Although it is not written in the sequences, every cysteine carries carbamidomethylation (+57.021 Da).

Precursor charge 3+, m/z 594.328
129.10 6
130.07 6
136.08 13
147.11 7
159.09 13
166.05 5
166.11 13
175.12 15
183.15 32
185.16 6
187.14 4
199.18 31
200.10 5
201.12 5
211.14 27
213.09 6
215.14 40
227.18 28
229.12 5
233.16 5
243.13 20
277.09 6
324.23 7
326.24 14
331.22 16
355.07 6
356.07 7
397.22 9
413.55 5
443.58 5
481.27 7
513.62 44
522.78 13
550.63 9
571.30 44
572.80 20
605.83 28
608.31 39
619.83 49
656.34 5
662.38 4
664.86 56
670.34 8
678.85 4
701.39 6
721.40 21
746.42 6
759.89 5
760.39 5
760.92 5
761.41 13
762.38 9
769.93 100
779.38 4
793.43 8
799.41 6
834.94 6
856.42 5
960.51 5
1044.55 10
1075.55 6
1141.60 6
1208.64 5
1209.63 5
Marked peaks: 175.12 y1 | 331.22 y2 | 166.11 y2(2+) | 793.43 y6 | 397.22 y6(2+) | 572.80 y9(2+) | 608.31 y10(2+) | 664.86 y11(2+) | 721.40 y12(2+) | 481.27 y12(3+) | 769.93 y13(2+) | 513.62 y13(3+) | 243.13 b2 | 656.34 y11-NH3(2+) | 760.92 y13-H2O(2+) | 761.41 y13-NH3(2+) | 215.14 a2 | 183.15 int(PL-CO) | 199.18 int(LI-CO) | 201.12 int(LD-CO) | 211.14 int(PL) | 227.18 int(LI) | 229.12 int(LD) | 324.23 int(PLI) | 136.08 immonium Y
Proposed peptide: IEPLIAHVDAYLDRR, almost certain
Molecular formula: C80H129N23O23
Bonds covered: 8 of 14
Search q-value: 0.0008
Precursor neutral mass: 1779.962 Da

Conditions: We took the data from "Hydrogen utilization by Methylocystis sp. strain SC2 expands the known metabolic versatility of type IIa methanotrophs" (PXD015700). The sample was taken from Methylocystis hydrogenophila. The sample: strain: SC2; material: cells. For digestion, trypsin was used. Spectra from Q Exactive.